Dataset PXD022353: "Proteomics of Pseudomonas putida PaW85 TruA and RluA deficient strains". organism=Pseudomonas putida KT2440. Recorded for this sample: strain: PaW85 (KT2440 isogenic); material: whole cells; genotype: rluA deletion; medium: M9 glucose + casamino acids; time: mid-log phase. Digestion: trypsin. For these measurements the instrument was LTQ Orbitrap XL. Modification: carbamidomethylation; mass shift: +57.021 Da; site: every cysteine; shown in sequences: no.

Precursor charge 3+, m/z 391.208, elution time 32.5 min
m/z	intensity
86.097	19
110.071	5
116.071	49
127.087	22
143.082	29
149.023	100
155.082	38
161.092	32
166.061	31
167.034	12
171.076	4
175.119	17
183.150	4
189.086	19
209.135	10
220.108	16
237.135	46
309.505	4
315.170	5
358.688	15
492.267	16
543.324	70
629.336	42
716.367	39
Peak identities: {"175.119": "y1 +R", "629.336": "y5", "315.170": "y5++", "716.367": "y6 +S", "358.688": "y6++", "309.505": "y8+++ +PI", "492.267": "y9++ +G", "189.086": "b2 +ST", "171.076": "b2-H2O", "161.092": "a2", "86.097": "immonium L/I"}
Best match: STGPISPDNKR
Confidence in the match: almost certain, 99%
Monoisotopic mass: 1170.5993 Da; Cleavages seen: 5 of 10; Source protein: NADPH-dependent 7-cyano-7-deazaguanine reductase (queF, Q88KX9); Order taken from the database: S1-T2, P4-I5, P7-K10